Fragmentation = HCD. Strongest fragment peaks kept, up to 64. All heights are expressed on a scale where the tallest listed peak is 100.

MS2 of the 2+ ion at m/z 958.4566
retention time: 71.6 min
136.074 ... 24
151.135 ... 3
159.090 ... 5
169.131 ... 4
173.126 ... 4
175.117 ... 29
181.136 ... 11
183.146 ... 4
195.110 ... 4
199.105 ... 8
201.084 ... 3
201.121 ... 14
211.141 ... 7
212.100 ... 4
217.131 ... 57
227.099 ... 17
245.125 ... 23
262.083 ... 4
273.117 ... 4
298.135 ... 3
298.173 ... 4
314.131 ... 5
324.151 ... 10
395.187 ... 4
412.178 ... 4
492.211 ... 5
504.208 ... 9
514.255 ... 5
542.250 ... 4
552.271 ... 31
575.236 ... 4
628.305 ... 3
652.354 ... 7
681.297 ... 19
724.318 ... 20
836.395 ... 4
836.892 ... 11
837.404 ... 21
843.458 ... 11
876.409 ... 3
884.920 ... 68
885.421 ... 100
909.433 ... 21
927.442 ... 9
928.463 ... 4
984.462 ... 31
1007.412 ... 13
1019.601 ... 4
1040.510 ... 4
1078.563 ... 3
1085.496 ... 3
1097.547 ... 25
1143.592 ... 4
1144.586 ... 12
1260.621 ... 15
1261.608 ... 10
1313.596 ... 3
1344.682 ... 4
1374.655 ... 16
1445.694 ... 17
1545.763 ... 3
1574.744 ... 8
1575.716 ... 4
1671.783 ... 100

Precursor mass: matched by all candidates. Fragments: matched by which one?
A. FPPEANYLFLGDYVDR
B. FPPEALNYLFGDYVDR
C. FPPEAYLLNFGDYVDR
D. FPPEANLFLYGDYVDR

It's A: FPPEANYLFLGDYVDR. Totals of matched b and y ions: 15 for A, 13 for B, 11 for C and 12 for D.

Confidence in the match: secure, 99%
Ion assignments:
mz,ion
136.074,Y immonium
175.117,y1
195.110,internal-PP
199.105,internal-PE-CO
201.084,internal-EA
217.131,a2
227.099,internal-PE
245.125,b2
273.117,y2-NH3
298.135,internal-PEA
324.151,internal-PPE
395.187,internal-PPEA
412.178,internal-PEAN
542.250,b5
552.271,y4
575.236,internal-PEANY
724.318,y6
836.395,y14++
837.404,y7
876.409,y15-NH3++
884.920,y15++
885.421,y15++ isotope
984.462,y8
1097.547,y9
1260.621,y10
1374.655,y11
1445.694,y12
1574.744,y13
1671.783,y14